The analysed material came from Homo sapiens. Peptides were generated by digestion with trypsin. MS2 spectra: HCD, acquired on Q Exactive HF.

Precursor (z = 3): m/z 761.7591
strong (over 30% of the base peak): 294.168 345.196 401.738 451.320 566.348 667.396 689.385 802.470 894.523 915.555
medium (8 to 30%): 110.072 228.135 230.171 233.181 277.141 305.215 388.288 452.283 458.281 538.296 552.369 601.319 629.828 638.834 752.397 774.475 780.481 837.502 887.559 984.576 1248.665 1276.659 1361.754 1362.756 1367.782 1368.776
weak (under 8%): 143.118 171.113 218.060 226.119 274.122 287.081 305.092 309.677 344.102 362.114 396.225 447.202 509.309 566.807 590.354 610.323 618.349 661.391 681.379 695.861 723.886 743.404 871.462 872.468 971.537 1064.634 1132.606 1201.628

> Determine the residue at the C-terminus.
Lysine (K).

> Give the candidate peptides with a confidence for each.
HRPQVAIIC[Carbamidomethyl]GSGLGGLTDK[TMTpro] (prob. 0.99)

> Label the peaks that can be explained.
110.072 imm(H) | 143.118 internal VA-CO | 171.113 internal VA | 218.060 internal C[Carbamidomethyl]G | 226.119 internal PQ | 228.135 internal QV | 274.122 internal IC[Carbamidomethyl] | 277.141 b2-NH3 | 287.081 internal C[Carbamidomethyl]GS-H2O | 294.168 b2 | 305.092 internal C[Carbamidomethyl]GS | 305.215 cleaved tag | 309.677 b5++ | 345.196 b6++ | 362.114 internal C[Carbamidomethyl]GSG | 396.225 internal PQVA | 401.738 b7++ | 451.320 y1 | 458.281 b8++ | 509.309 internal PQVAI | 538.296 b9++ | 566.348 y2 | 566.807 b10++ | 590.354 a5 | 601.319 b5-NH3 | 610.323 b11++ | 618.349 b5 | 629.828 b12-H2O++ | 638.834 b12++ | 661.391 a6 | 667.396 y3 | 689.385 b6 | 723.886 b14++ | 752.397 b15++ | 774.475 a7 | 780.481 y4 | 802.470 b7 | 837.502 y5 | 887.559 a8 | 894.523 y6 | 915.555 b8 | 1064.634 y8 | 1132.606 b10 | 1201.628 b11-H2O | 1248.665 a12 | 1276.659 b12

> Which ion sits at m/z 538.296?
m/z 538.296: b9++, the first 9 residues (HRPQVAIIC), charge 2+.

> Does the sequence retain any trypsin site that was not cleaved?
There are none.

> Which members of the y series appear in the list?
y1, y2, y3, y4, y5, y6 and y8.